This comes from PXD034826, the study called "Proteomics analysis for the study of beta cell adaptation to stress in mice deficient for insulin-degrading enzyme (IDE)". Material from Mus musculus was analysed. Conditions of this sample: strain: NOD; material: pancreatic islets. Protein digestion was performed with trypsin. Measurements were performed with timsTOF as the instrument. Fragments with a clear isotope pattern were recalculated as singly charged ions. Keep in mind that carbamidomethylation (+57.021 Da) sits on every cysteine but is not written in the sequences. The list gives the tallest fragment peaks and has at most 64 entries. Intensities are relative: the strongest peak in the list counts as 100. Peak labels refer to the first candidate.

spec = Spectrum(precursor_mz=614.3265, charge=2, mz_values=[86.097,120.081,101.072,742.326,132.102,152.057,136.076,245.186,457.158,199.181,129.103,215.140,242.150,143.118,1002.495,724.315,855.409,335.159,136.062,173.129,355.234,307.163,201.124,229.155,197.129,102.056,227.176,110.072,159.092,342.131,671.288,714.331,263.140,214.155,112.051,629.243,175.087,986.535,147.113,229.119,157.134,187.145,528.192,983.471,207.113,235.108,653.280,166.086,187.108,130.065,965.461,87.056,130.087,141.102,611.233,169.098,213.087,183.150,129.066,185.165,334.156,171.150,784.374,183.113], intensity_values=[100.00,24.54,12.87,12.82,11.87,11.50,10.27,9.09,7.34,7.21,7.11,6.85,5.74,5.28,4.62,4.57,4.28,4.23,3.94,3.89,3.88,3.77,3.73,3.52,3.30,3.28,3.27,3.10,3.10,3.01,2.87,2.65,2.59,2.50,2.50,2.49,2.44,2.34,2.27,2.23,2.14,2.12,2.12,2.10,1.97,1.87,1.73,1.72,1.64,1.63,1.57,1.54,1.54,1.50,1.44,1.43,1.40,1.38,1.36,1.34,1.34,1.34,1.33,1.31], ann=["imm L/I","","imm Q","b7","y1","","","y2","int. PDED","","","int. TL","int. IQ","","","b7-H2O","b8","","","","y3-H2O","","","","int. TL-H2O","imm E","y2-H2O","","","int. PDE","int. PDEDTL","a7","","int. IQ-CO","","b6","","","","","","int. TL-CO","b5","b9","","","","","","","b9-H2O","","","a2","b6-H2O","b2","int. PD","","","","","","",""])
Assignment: APDEDTLIQLL, probability 99%
Modifications: none
Molecular formula: C54H90N12O20
Theoretical neutral mass: 1226.6394 Da
Precursor error: -0.8 ppm
Cleavages seen: 7 of 10
Taxon: Mus musculus
Observed mass: 1226.638 Da
Residues the ladder does not order: A1-P2, D3-D5